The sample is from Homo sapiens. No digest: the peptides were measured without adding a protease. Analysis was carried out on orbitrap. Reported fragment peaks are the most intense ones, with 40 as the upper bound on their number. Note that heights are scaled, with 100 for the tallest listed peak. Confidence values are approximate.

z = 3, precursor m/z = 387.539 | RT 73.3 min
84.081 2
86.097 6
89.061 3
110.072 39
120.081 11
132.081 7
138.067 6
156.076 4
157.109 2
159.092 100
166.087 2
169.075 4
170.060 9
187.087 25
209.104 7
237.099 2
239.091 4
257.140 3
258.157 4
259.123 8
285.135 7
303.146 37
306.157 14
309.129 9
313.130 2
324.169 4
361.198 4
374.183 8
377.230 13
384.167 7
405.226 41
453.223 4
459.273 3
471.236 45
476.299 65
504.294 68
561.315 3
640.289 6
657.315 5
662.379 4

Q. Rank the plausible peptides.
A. RTFVWPAHF, probability 0.99

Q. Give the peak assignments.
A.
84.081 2 unknown
86.097 6 unknown
89.061 3 unknown
110.072 39 immonium H
120.081 11 immonium F
132.081 7 unknown
138.067 6 unknown
156.076 4 unknown
157.109 2 unknown
159.092 100 immonium W
166.087 2 y1+
169.075 4 unknown
170.060 9 unknown
187.087 25 unknown
209.104 7 internal AH
237.099 2 unknown
239.091 4 unknown
257.140 3 unknown
258.157 4 b2+
259.123 8 unknown
285.135 7 y2-H2O+
303.146 37 y2+
306.157 14 internal PAH
309.129 9 unknown
313.130 2 unknown
324.169 4 unknown
361.198 4 unknown
374.183 8 y3+
377.230 13 a3+
384.167 7 unknown
405.226 41 b3+
453.223 4 y4-H2O+
459.273 3 unknown
471.236 45 y4+
476.299 65 a4+
504.294 68 b4+
561.315 3 unknown
640.289 6 unknown
657.315 5 y5+
662.379 4 unknown

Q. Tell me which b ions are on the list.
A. b2, b3 and b4.